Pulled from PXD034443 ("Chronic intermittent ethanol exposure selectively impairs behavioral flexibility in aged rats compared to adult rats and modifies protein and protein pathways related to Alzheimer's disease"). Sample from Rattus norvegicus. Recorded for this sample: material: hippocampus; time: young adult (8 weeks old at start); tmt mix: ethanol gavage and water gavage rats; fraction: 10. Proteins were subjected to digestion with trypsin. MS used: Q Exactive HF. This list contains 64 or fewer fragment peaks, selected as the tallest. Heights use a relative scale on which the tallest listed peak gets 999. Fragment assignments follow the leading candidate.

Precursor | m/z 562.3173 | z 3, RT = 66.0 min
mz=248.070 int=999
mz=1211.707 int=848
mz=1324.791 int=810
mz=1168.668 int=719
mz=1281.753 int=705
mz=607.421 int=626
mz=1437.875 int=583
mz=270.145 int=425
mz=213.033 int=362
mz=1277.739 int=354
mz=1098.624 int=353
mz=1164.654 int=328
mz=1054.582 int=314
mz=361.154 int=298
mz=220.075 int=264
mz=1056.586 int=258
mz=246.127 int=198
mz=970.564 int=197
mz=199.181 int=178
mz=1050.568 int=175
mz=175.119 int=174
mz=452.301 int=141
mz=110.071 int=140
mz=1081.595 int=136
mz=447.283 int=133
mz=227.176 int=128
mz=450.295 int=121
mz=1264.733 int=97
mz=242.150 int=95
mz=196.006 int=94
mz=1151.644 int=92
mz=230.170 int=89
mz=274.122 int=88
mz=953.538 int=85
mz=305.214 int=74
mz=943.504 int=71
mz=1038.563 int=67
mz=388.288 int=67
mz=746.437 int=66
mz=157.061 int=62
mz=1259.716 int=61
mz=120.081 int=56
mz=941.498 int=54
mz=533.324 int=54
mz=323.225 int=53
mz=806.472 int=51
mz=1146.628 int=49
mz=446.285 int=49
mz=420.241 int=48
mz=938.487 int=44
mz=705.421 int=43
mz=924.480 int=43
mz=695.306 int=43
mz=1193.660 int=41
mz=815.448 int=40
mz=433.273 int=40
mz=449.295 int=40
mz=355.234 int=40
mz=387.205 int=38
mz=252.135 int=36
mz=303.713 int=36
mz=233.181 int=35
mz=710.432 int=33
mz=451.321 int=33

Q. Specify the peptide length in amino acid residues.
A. Length: 11 residues.

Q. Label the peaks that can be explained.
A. y1 at 175.12, y2 at 607.42, y5 at 970.56, y6 at 1098.62, y7 at 1211.71, y8 at 1324.79, y9 at 1437.88, b2 at 248.07, b3 at 361.15, y3-NH3 at 705.42, y4-NH3 at 806.47, y5-NH3 at 953.54, y6-NH3 at 1081.60, y9-H2O++ at 710.43, a2 at 220.08, int. LL-CO at 199.18, int. LL at 227.18, int. LQ at 242.15, int. C[+57.0215]L-CO at 246.13, int. C[+57.0215]L at 274.12, int. LLQ at 355.23, int. C[+57.0215]LL at 387.21, F immonium at 120.08, cleaved tag at 305.21

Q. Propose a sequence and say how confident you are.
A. SC[+57.0215]LLLQFTDK[+304.2071]R (confidence 0.99)

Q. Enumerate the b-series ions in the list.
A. b2 and b3.

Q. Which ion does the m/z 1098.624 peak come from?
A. The peak at m/z 1098.624 is the ion y6, which here means the last 6 residues (QFTDKR), charge 1+.

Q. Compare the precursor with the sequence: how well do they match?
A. Calculated m/z 562.3174 implies an error of -0.1 ppm.

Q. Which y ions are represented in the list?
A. y1, y2, y5, y6, y7, y8 and y9.